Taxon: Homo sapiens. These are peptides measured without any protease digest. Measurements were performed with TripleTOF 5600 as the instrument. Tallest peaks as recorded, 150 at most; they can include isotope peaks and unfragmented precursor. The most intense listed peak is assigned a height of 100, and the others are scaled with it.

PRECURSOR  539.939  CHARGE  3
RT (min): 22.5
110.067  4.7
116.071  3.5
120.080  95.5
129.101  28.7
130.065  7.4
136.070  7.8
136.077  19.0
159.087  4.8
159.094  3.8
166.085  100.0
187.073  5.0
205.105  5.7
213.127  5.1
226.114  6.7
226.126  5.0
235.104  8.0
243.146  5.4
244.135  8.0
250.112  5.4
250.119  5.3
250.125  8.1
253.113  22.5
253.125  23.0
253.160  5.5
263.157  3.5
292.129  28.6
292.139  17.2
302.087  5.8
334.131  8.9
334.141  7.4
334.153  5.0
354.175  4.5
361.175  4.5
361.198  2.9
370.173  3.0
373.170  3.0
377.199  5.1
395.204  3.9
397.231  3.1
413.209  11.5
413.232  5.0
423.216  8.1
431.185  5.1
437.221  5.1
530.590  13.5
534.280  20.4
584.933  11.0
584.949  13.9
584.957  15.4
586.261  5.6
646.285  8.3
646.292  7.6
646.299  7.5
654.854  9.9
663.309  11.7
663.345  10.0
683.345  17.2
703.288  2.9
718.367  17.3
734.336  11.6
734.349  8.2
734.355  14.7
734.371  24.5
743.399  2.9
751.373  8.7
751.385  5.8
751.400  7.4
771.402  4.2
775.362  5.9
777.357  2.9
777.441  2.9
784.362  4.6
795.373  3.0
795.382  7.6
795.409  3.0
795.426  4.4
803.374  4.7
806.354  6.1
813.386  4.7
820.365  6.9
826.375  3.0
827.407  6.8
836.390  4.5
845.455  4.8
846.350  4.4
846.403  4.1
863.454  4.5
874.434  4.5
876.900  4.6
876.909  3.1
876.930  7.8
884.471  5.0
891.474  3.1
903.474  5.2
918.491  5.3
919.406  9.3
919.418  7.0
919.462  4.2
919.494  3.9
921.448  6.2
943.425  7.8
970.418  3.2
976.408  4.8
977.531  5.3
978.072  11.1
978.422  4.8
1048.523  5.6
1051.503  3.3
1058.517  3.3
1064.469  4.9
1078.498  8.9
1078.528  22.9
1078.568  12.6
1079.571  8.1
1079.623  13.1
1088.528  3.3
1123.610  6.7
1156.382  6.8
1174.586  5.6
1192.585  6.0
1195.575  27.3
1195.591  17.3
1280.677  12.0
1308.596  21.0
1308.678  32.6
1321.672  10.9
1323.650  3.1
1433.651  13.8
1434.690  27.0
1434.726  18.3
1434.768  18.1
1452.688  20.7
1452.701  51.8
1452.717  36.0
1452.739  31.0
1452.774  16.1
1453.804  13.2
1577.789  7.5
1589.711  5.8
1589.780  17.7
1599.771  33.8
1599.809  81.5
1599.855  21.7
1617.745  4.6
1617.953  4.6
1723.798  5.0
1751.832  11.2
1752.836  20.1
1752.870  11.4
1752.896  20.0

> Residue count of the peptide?
It has 14 residues.

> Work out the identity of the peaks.
F immonium	120.080
Y immonium	136.077
y1	166.085
b2-17	226.114
y2-18	235.104
b2	243.146
y2	253.113
y3-18	292.129
int DAF	334.141
y4	423.216
b4	534.280
b5-17	646.285
b11-17(2+)	646.299
b11(2+)	654.854
b5	663.309
b12(2+)	683.345
b13-17(2+)	718.367
b6	734.349
y8	884.471
b9	1048.523
b10	1195.575
a11	1280.677
b11	1308.678
b13-18	1434.690
b13	1452.717

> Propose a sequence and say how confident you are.
KNYQEAKDAFLGSF (prob. 99%)

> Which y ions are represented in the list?
y1, y2, y4 and y8.

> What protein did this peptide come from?
Albumin (ALB, P02769, Bos taurus), residues 340 to 353.

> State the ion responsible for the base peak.
m/z 166.085, ion y1, the last residue (F), charge 1+.